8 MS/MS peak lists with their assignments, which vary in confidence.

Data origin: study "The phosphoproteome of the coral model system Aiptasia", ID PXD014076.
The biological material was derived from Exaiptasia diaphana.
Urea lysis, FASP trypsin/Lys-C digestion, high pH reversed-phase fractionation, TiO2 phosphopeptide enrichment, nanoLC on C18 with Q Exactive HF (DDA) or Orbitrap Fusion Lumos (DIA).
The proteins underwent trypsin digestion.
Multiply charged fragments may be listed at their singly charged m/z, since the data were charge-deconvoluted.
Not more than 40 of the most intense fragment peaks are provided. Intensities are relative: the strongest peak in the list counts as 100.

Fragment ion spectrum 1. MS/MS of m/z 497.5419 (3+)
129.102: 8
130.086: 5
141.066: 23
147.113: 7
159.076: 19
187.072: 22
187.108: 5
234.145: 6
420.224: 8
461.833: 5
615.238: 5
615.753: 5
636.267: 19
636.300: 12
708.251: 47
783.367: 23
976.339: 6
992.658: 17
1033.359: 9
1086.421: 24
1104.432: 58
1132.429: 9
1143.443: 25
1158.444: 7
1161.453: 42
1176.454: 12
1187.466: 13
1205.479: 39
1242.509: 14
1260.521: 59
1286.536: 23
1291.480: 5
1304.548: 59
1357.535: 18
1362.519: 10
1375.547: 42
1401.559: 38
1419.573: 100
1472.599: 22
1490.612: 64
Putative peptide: ADKVS(+79.97)HS(+79.97)C(+57.02)LVSK
Estimated confidence: 20%
Other possibilities: ADKVSHS(+79.97)C(+57.02)LVS(+79.97)K [15%]
Fragment matches (first sequence):
- y1-18, 129.102
- y1-17, 130.086
- y1, 147.113
- a2, 159.076
- b2, 187.072
- y2, 234.145
- y9-18, 1158.444
- y9, 1176.454
- y10-18, 1286.536
- y10, 1304.548
- y11-18, 1401.559
- y11, 1419.573
- precursor, 1490.612

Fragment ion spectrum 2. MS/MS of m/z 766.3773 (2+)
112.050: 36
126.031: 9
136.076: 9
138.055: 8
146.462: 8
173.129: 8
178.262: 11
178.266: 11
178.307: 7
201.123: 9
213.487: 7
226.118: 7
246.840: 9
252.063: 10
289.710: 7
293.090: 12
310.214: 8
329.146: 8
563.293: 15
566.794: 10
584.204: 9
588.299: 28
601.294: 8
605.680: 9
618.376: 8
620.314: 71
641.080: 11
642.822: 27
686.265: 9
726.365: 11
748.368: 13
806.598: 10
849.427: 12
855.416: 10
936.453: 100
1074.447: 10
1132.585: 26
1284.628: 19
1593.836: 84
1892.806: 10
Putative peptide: unidentified

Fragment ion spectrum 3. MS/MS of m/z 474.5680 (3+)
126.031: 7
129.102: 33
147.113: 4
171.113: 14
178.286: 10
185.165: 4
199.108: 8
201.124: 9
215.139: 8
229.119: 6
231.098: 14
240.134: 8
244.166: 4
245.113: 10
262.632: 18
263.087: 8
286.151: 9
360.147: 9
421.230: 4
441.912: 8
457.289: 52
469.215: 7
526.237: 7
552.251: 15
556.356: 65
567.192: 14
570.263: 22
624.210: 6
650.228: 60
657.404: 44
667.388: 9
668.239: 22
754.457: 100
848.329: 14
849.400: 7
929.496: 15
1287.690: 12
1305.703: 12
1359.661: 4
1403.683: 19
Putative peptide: no reliable match

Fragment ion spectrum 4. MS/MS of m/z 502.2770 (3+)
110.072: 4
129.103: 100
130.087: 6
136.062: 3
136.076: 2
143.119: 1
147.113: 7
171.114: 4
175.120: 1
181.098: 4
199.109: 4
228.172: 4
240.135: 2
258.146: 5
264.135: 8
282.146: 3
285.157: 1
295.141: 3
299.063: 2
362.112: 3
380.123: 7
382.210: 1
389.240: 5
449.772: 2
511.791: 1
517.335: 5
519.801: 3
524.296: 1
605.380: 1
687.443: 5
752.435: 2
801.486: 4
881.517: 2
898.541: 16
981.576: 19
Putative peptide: VKPTT(+79.97)PNGIKLEK
Estimated confidence: 90%
Other possibilities: VKPT(+79.97)TPNGIKLEK [10%]
Formula: C64H114N17O22P
Calculated mass: 1503.8062 Da
Intensity explained: 81%
Bonds covered: 7 of 12
Fragment matches (first sequence):
- y1-18, 129.103
- y1-17, 130.087
- y1, 147.113
- b2, 228.172
- y2-18, 258.146
- internal NGI, 285.157
- b5-18^2, 295.141
- internal PTT(+79.97)-18, 362.112
- internal PTT(+79.97), 380.123
- internal PNGI, 382.210
- y3, 389.240
- y8^2, 449.772
- y4, 517.335
- y6, 687.443
- y7, 801.486
- y8-17, 881.517
- y8, 898.541
- y9-98, 981.576

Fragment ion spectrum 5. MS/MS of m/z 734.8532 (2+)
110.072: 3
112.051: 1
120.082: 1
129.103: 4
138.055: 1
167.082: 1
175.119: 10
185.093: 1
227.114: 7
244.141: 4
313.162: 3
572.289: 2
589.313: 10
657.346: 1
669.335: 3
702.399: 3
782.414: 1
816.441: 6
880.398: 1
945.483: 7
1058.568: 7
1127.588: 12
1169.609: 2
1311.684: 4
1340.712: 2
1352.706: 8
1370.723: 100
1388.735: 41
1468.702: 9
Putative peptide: SRS(+79.97)LENLPSMVR
Estimated confidence: 99%
Formula: C57H102N19O22PS
Calculated mass: 1467.6905 Da
Intensity explained: 34%
Bonds covered: 7 of 11
Fragment matches:
- y1, 175.119
- b2-17, 227.114
- b2, 244.141
- b3-98, 313.162
- y5-17, 572.289
- y5, 589.313
- b6-98, 669.335
- y6, 702.399
- b7-98, 782.414
- y7, 816.441
- b7, 880.398
- y8, 945.483
- y9, 1058.568
- y10-98, 1127.588
- precursor, 1468.702

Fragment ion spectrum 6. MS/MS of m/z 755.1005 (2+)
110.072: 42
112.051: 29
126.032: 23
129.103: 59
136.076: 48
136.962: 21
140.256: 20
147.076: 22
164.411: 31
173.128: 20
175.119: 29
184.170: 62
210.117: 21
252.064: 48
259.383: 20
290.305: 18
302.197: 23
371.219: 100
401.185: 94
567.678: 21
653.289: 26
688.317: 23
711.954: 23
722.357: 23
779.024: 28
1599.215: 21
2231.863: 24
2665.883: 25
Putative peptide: no peptide assigned

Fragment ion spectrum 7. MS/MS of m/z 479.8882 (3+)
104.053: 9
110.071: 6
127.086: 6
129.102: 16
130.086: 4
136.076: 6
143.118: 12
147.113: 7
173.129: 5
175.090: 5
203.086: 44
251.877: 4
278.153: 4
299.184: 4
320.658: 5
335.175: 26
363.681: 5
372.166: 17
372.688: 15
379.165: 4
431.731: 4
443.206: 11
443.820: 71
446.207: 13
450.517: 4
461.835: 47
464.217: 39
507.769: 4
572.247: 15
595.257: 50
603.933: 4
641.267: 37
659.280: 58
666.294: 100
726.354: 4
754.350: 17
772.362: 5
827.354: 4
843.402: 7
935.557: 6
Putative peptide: AYHAESIAMEGMK
Estimated confidence: 99%
Formula: C61H96N16O20S2
Calculated mass: 1436.6428 Da
Intensity explained: 70%
Bonds covered: 10 of 12
Fragment matches:
- Imm-M, 104.053
- Imm-H, 110.071
- y1-18, 129.102
- y1-17, 130.086
- Imm-Y, 136.076
- y1, 147.113
- internal AM-28, 175.090
- internal AM, 203.086
- y2, 278.153
- y3, 335.175
- b3, 372.166
- b4, 443.206
- y4-18, 446.207
- y4, 464.217
- b5, 572.247
- y5, 595.257
- b6-18, 641.267
- b6, 659.280
- y6, 666.294
- b7-18, 754.350
- b7, 772.362
- b8, 843.402

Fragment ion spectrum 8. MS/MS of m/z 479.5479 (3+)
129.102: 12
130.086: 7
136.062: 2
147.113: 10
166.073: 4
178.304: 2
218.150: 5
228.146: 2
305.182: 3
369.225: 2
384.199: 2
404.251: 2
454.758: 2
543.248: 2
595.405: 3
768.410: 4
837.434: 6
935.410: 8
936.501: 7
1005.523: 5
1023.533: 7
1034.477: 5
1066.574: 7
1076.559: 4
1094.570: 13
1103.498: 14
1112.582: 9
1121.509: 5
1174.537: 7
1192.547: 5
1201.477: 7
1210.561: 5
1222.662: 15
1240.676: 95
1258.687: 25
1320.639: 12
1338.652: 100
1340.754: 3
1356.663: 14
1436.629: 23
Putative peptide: RASS(+79.97)LRDS(+79.97)VSAK
Estimated confidence: 45%
Other possibilities: RAS(+79.97)SLRDS(+79.97)VSAK [45%]
Fragment matches (first sequence):
- y1-18, 129.102
- y1-17, 130.086
- y1, 147.113
- y2, 218.150
- b2, 228.146
- y3, 305.182
- b4-98, 384.199
- y4, 404.251
- b7-98, 768.410
- b8-98, 935.410
- b9-98, 1034.477
- b10-98, 1121.509
- b11-98, 1192.547
- b10-18, 1201.477
- precursor, 1436.629